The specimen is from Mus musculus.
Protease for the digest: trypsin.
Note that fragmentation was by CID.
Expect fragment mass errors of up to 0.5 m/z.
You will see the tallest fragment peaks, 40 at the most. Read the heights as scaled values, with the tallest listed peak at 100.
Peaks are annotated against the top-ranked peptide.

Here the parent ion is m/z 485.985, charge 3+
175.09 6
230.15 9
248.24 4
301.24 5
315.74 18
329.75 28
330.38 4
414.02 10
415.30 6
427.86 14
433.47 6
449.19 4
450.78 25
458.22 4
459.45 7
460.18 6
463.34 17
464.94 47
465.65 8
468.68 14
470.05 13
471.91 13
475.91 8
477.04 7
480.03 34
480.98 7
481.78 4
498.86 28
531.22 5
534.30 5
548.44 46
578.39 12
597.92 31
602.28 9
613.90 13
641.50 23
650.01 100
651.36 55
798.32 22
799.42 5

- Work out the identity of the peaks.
  175.09 [y1] | 460.18 [y4] | 531.22 [y5] | 602.28 [y6] | 798.32 [y8] | 578.39 [y9²⁺] | 301.24 [b1] | 329.75 [b2²⁺] | 427.86 [b4²⁺] | 463.34 [b5²⁺] | 498.86 [b6²⁺] | 548.44 [b7²⁺] | 597.92 [b8²⁺] | 641.50 [b9²⁺ or b2-NH3] | 480.03 [precursor-H2O³⁺] | 799.42 [y8+i]

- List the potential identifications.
  [TMT6plex]-AK[TMT6plex]PVAAVVSR 0.99